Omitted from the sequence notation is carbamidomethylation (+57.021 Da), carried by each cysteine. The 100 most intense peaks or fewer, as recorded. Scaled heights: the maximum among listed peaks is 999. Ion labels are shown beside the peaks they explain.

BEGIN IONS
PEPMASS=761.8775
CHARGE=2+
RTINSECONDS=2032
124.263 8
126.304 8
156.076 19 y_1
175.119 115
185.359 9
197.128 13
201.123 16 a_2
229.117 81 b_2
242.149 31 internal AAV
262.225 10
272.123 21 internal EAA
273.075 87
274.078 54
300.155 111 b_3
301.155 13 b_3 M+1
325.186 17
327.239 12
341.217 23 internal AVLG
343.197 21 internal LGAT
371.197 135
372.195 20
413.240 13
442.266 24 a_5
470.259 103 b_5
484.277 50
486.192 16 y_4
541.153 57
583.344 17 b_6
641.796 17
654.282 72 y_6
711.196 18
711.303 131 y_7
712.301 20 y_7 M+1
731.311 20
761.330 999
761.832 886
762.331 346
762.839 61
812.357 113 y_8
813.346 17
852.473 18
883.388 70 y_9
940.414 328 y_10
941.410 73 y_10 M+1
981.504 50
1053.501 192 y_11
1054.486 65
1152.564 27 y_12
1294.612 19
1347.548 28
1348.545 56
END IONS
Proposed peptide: VEAAVLGATGPADSQH
Confidence in the match: very strong
Chemical formula: C64H103N19O24
Monoisotopic mass: 1521.7423 Da
Precursor neutral mass: 1521.740 Da

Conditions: Biological source: Homo sapiens. Precursor fragmentation: HCD.